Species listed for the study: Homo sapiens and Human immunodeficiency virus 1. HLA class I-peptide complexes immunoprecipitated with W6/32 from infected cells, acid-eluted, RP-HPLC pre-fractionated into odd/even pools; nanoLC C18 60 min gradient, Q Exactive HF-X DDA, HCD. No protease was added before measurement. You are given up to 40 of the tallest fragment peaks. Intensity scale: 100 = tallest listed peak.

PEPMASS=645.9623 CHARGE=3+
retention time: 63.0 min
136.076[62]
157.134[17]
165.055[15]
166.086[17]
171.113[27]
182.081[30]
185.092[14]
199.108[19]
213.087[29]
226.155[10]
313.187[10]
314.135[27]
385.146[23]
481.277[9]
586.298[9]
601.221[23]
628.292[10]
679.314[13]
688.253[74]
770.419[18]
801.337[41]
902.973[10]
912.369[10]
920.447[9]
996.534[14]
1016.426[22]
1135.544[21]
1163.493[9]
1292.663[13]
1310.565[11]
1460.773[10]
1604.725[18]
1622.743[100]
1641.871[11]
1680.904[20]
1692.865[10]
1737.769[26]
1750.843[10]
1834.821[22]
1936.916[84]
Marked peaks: 1622.74 y15, 688.25 y7, 801.34 y8, 213.09 int. PD, 314.14 b3, 171.11 a2, 1737.77 y16, 601.22 y6, 385.15 y4, 1016.43 y10, 1834.82 y17, 1135.54 b10, 199.11 b2, 1604.73 y15-H2O, 185.09 int. PS, 1310.57 y12, 313.19 int. PSK, 912.37 y9-NH3, 1163.49 y11, 920.45 b8
Hits:
#1 TPDPSKFFSQLSSEHGGD | 0.99
Theoretical neutral mass: 1934.8646 Da
Share of listed intensity explained: 58%
Bond coverage: 10 of 17
Source protein: Interleukin-2 receptor subunit beta (IL2RB, P14784)
Protein positions: 282-299
Species: Homo sapiens